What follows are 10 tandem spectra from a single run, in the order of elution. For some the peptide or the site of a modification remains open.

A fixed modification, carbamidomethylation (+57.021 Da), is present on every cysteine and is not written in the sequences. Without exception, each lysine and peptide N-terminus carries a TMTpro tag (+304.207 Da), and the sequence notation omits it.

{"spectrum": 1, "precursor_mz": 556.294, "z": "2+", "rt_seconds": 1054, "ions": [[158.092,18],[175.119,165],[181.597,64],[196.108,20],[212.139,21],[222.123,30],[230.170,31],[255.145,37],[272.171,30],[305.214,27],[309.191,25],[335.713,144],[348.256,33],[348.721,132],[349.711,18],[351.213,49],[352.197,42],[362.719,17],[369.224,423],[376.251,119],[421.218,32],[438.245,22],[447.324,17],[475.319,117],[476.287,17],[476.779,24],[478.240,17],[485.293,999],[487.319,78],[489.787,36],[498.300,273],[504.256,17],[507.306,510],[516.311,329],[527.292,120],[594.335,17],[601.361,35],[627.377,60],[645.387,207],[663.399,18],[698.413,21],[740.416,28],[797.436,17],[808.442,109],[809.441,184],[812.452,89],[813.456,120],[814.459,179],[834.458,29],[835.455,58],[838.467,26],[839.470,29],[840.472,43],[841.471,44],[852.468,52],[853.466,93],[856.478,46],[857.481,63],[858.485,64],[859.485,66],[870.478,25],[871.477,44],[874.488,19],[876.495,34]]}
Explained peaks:
ion	m/z
y1	175.119
y2	272.171
y3	369.224
b1	376.251
b2	475.319
y1-NH3	158.092
y2-NH3	255.145
y3-H2O	351.213
y3-NH3	352.197
y4-H3PO4	438.245
b4-H3PO4	645.387
a1	348.256
a2	447.324
precursor-H3PO4²⁺	507.306
intact tag	305.214
ID: AVTS[+79.9663]PPR (0.95)
Modified residues: phosphorylation on S4
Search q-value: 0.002
Order taken from the database: T3-S4

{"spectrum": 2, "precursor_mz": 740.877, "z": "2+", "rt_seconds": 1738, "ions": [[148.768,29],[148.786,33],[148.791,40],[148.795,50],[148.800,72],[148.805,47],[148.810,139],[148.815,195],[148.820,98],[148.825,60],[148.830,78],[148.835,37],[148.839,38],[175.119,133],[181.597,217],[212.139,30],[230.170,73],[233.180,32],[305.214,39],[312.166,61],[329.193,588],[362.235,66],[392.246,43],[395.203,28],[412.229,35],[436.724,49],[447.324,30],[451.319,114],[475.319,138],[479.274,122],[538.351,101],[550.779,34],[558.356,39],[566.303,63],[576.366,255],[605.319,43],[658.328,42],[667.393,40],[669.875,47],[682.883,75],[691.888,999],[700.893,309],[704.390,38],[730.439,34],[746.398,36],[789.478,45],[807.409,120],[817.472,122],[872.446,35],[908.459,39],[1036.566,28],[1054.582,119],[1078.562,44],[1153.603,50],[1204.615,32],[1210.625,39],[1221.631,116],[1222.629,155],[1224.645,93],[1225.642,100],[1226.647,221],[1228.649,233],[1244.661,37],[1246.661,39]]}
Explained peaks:
ion	m/z
y1	175.119
y3	329.193
b1	362.235
b2	475.319
b3	576.366
b5	730.439
b6	817.472
y3-NH3	312.166
y4-H3PO4	412.229
y6-H3PO4	566.303
y9-H3PO4	807.409
y10-H3PO4	908.459
b3-H2O	558.356
b9-H3PO4	1054.582
a2	447.324
a6	789.478
precursor-H3PO4²⁺	691.888
intact tag	305.214
ID: GLTPGSPGT[+79.9663]PGR (0.99)
Modified residues: phosphorylation on T9
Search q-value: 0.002
Order taken from the database: P4-G5, P7-T9, P10-G11

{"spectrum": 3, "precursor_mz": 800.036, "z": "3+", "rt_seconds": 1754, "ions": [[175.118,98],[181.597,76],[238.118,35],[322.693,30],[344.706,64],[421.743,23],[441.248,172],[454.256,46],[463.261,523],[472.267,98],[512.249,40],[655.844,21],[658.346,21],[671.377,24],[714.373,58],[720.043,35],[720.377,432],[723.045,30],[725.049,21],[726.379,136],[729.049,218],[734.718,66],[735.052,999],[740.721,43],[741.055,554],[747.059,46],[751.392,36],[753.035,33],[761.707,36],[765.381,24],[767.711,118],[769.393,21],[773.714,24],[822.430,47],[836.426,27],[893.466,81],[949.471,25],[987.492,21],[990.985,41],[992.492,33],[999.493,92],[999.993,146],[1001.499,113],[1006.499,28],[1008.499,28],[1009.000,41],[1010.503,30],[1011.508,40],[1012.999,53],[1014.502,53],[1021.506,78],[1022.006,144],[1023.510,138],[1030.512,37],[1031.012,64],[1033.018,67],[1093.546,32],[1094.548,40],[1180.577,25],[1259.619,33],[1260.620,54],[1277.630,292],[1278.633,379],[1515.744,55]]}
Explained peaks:
ion	m/z
y1	175.118
y7	751.392
y8	822.430
y9	893.466
y11	1093.546
y12	1180.577
y13	1277.630
y13-H2O	1259.619
b4-H3PO4²⁺	344.706
b6-H3PO4²⁺	421.743
b7-H3PO4²⁺	512.249
y11 isotope	1094.548
y13 isotope	1278.633
ID: GTS[+79.9663]RPGT[+79.9663]PSAEAASTSSTLR (0.65); alternatively GT[+79.9663]SRPGT[+79.9663]PSAEAASTSSTLR (0.30)
The site of the modification is ambiguous.

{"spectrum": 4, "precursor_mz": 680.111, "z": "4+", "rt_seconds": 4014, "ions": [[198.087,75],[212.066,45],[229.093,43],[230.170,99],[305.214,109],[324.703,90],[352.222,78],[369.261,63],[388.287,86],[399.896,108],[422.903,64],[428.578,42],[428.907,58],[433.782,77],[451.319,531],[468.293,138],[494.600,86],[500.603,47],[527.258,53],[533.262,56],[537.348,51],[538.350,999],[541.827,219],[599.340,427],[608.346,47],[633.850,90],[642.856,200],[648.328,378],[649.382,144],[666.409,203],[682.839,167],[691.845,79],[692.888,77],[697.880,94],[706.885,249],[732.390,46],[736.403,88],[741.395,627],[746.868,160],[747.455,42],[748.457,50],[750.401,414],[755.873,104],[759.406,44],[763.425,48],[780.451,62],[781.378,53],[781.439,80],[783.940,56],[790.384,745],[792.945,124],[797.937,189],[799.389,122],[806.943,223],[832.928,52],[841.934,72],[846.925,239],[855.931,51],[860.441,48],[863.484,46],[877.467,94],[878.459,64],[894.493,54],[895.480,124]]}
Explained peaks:
ion	m/z
y1	451.319
y2	538.350
y3	666.409
y4	780.451
y5	894.493
b1²⁺	369.261
b2²⁺	433.782
b5²⁺	648.328
b6²⁺	691.845
b7²⁺	755.873
b8²⁺	799.389
b9²⁺	855.931
y3-NH3	649.382
y3-H2O²⁺	324.703
y4-NH3	763.425
y5-NH3	877.467
b3-H3PO4²⁺	468.293
b4-H3PO4²⁺	541.827
b5-H3PO4²⁺	599.340
b6-H3PO4²⁺	642.856
b6-H2O²⁺	682.839
b7-H3PO4²⁺	706.885
b7-H2O²⁺	746.868
b8-H3PO4²⁺	750.401
b8-H2O²⁺	790.384
b9-H3PO4²⁺	806.943
b9-H2O²⁺	846.925
b10-H3PO4²⁺	863.484
internal NN	229.093
intact tag	305.214
ID: KES[+79.9663]FDSQSLINNQSK (0.99)
Modified residues: phosphorylation on S3
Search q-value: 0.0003
Order taken from the database: S3-D5

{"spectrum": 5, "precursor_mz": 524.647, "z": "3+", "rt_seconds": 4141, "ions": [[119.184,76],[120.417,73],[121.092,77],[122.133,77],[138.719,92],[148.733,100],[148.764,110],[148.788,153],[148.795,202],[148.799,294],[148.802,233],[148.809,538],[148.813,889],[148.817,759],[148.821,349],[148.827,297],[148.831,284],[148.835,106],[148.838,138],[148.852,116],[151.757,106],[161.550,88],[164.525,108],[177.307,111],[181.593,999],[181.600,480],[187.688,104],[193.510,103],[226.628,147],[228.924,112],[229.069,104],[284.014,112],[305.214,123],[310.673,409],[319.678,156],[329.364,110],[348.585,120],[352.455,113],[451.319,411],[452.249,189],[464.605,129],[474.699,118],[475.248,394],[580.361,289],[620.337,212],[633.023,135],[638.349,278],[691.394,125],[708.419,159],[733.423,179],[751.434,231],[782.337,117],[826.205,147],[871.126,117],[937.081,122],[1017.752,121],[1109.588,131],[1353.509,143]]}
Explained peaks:
ion	m/z
y1	451.319
y2	580.361
y3	708.419
b1	452.249
b3	638.349
b4	751.434
y3-NH3	691.394
b3-H2O	620.337
b4-H2O	733.423
intact tag	305.214
ID: M[+15.9949]VSLLQEK (0.99)
Modified residues: oxidation on M1
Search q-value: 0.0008
Order taken from the database: V2-S3

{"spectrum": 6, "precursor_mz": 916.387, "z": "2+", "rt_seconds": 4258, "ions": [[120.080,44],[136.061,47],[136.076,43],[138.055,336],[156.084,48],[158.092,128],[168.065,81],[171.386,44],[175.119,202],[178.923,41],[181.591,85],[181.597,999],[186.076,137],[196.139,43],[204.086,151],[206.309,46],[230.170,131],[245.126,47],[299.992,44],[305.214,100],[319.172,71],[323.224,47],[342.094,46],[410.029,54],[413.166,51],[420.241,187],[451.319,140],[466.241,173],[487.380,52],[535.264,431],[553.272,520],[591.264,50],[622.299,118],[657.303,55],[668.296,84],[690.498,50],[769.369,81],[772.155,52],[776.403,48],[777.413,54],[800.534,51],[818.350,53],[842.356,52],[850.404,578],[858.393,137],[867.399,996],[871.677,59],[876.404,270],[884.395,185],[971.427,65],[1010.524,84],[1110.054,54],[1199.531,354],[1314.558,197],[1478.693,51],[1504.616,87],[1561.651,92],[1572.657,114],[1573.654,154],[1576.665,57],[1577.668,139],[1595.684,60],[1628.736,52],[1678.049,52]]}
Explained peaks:
ion	m/z
y1	175.119
y3	319.172
y4	466.241
y5	553.272
y6	668.296
b1	420.241
b2	535.264
b3	622.299
b4	769.369
b5	884.395
y1-NH3	158.092
y2-NH3	245.126
y8-H3PO4	850.404
y11-H3PO4	1199.531
y12-H3PO4	1314.558
precursor-H3PO4²⁺	867.399
imm(F)	120.080
intact tag	305.214
ID: DDSFDS[+79.9663]LDSFGSR (0.99)
Modified residues: phosphorylation on S6
Order taken from the database: S6-L7, G11-S12

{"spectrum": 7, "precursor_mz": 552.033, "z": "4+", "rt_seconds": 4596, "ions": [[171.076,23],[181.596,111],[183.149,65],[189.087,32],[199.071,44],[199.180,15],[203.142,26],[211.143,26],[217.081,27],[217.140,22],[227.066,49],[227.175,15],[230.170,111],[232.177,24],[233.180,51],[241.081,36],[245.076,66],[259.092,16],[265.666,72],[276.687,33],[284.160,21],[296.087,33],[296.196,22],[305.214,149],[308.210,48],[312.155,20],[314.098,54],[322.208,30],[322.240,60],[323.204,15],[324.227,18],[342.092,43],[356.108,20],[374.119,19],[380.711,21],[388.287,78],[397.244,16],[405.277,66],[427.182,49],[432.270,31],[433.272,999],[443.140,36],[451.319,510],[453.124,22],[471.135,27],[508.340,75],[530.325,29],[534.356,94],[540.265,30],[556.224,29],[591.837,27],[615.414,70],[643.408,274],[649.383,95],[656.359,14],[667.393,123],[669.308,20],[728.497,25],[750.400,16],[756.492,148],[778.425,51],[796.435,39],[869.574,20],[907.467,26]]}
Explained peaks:
ion	m/z
y1	451.319
y2²⁺	276.687
y3	667.393
y4	796.435
b1	433.272
b2	530.325
b3	643.408
b4	756.492
b5	869.574
y2-H2O	534.356
y3-H2O	649.383
y4-H2O	778.425
y5-H2O	907.467
a1	405.277
a3	615.414
a4	728.497
internal PL-CO	183.149
internal DT-CO	189.087
internal DT-H2O	199.071
internal LL-CO	199.180
internal PL	211.143
internal DT	217.081
internal ED-H2O	227.066
internal LL	227.175
internal EE-H2O	241.081
internal ED	245.076
internal EE	259.092
internal PLL	324.227
internal EDE-H2O	356.108
internal EDE	374.119
intact tag	305.214
ID: QPLLLS[+79.9663]EDEEDTK (0.99)
Modified residues: phosphorylation on S6
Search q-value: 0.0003
Order taken from the database: S6-E9

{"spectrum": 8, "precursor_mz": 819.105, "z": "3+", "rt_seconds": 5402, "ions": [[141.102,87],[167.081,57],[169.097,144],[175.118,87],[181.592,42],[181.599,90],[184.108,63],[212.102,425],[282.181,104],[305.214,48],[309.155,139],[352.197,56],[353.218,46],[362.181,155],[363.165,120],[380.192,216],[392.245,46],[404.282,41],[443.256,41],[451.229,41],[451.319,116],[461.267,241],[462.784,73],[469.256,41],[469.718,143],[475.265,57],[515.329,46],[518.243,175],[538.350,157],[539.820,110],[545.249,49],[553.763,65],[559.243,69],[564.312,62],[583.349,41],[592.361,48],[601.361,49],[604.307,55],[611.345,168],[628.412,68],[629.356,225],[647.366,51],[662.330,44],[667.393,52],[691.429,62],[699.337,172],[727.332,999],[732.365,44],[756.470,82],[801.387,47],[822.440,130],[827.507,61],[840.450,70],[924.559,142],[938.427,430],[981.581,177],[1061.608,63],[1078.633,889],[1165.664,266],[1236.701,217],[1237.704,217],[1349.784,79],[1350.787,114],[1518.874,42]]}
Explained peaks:
ion	m/z
y1	175.118
y4	515.329
y5	628.412
y6	756.470
y7	827.507
y8	924.559
y8²⁺	462.784
y9	981.581
y10	1078.633
y10²⁺	539.820
y11	1165.664
y12	1236.701
y13	1349.784
b1	392.245
b2	559.243
b4	727.332
b6	938.427
y10-NH3	1061.608
b2-H3PO4	461.267
b4-H3PO4	629.356
b6-H3PO4	840.450
a4	699.337
internal PA-CO	141.102
internal PA	169.097
internal PN-CO	184.108
internal PN	212.102
internal PAL	282.181
internal PNP	309.155
internal PALA	353.218
internal PAPN	380.192
internal PGPAQ	451.229
internal PNPALA	564.312
intact tag	305.214
y12 isotope	1237.704
y13 isotope	1350.787
ID: SS[+79.9663]PAPNPALASPGPAQLQLVR (0.98)
Modified residues: phosphorylation on S2
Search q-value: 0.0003
Order taken from the database: P3-A4, P5-N6, P7-A8, Q18-V20

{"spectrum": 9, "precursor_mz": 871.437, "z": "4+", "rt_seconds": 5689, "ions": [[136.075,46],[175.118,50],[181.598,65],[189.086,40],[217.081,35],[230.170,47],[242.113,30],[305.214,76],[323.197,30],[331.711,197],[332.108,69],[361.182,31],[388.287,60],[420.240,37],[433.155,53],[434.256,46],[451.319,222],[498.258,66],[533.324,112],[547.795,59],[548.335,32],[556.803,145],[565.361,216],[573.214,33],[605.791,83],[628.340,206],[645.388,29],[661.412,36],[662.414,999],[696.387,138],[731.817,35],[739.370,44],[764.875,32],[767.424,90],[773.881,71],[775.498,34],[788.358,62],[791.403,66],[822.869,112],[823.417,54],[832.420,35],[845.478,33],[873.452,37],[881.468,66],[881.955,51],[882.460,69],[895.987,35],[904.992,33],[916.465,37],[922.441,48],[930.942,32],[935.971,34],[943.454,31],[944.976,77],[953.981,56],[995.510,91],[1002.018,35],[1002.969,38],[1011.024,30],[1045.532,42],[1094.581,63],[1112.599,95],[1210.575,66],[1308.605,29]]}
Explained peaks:
ion	m/z
y1	451.319
y2	565.361
y3	662.414
y3²⁺	331.711
y4	775.498
b1	434.256
b2	533.324
b5	943.454
b10²⁺	731.817
b11²⁺	788.358
b14²⁺	930.942
b16²⁺	1002.969
y2-NH3	548.335
y3-NH3	645.388
y3-NH3²⁺	323.197
b5-H3PO4	845.478
b8-H3PO4	1210.575
b8-H3PO4²⁺	605.791
b11-H3PO4²⁺	739.370
b12-H2O²⁺	822.869
b13-H3PO4²⁺	832.420
b14-H3PO4²⁺	881.955
b16-H3PO4²⁺	953.981
internal TS	189.086
internal SE	217.081
internal SED	332.108
internal TSED	433.155
intact tag	305.214
b14-H3PO4²⁺ isotope	882.460
ID: EVS[+79.9663]SRPST[+79.9663]PGLSVVSGISATSEDIPNK (0.30); alternatively EVSS[+79.9663]RPST[+79.9663]PGLSVVSGISATSEDIPNK (0.25); alternatively EVS[+79.9663]SRPS[+79.9663]TPGLSVVSGISATSEDIPNK (0.20); alternatively EVSS[+79.9663]RPS[+79.9663]TPGLSVVSGISATSEDIPNK (0.15)
The site of the modification is ambiguous.

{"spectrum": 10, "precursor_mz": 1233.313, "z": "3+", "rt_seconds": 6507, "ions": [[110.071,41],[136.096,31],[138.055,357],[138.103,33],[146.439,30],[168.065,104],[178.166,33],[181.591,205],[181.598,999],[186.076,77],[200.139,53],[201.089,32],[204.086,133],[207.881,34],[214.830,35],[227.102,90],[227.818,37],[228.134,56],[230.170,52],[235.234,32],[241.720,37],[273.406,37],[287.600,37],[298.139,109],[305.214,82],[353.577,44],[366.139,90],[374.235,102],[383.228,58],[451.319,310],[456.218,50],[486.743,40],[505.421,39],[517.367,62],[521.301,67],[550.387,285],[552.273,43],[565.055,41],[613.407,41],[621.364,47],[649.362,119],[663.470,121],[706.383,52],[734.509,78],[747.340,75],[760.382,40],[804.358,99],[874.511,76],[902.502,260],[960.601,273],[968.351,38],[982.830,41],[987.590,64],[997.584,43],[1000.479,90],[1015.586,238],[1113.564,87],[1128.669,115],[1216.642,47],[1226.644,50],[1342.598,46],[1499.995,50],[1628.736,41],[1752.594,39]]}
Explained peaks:
ion	m/z
y1	451.319
y2	550.387
y3	663.470
y4	734.509
y6	960.601
b3	747.340
b4	804.358
b6	1000.479
b7	1113.564
b8	1226.644
b2-H3PO4	521.301
b3-H3PO4	649.362
b4-H3PO4	706.383
b6-H3PO4	902.502
b7-H3PO4	1015.586
b8-H3PO4	1128.669
internal PEA	298.139
intact tag	305.214
ID: S[+79.9663]FQGPVLIGSAQGGVNIEDVAAENPEAIVK (0.90)
Modified residues: phosphorylation on S1
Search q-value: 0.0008
Order taken from the database: S1-Q3, P5-V6, G9-N24, P25-E26

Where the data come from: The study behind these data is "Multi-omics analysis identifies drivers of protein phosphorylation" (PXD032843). The sample analysed here came from Mus musculus. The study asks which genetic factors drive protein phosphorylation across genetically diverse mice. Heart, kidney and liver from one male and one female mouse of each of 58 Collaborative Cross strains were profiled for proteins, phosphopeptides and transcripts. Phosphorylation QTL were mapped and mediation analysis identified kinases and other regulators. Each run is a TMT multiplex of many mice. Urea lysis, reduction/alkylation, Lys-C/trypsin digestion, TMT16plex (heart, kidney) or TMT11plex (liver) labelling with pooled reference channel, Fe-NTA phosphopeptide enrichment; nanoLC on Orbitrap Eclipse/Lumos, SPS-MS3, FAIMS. Experimental condition: strain: Collaborative Cross strains (mixed in multiplex); material: heart; treatment: fasted 6 hours; extract: Fe-NTA phosphopeptide enrichment; multiplexed samples: male and female mice of 58 Collaborative Cross strains plus pooled reference. The digesting enzyme was trypsin. Fragmentation type: HCD.